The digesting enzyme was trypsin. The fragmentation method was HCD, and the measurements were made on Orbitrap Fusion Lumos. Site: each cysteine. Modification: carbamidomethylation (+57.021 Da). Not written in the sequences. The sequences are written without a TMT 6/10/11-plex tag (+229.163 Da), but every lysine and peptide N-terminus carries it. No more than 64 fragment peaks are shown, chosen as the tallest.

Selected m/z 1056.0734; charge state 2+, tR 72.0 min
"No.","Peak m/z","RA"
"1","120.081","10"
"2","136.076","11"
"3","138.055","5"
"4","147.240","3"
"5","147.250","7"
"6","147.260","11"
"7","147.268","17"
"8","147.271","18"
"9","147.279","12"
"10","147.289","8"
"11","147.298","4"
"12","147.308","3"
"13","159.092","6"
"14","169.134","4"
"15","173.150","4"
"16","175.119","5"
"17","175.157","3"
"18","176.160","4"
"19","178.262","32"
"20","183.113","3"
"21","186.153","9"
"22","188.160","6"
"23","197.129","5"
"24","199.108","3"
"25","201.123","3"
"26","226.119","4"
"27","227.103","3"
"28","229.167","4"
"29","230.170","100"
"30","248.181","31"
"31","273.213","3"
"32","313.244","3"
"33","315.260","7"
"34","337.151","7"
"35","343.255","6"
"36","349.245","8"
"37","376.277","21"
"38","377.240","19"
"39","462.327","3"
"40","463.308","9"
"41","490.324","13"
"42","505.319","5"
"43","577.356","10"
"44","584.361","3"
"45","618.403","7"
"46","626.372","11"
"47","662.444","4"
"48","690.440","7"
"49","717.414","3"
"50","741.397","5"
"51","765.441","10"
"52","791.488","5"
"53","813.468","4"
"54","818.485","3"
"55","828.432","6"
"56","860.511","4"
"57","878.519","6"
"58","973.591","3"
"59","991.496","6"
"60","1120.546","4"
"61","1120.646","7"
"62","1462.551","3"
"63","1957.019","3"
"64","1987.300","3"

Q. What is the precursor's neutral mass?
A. The calculation (m/z − 1.00728) × 2 returns 2110.132 Da.

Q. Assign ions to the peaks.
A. 376.28 y(1)+, 463.31 y(2)+, 626.37 y(3)+, 741.40 y(4)+, 828.43 y(5)+, 991.50 y(6)+, 1120.55 y(7)+, 377.24 b(1)+, 490.32 b(2)+, 577.36 b(3)+, 690.44 b(4)+, 791.49 b(5)+, 878.52 b(6)+, 1120.65 b(8)+, 860.51 b(6)-H2O+, 973.59 b(7)-H2O+, 349.25 a(1)+, 462.33 a(2)+, 662.44 a(4)+, 120.08 immonium F, 136.08 immonium Y, 230.17 whole tag

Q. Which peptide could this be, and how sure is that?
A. FISLTSLEYSDYSK
Posterior probability: 0.99

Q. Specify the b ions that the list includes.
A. b1, b2, b3, b4, b5, b6 and b8.

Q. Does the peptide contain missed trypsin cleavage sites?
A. No site was missed.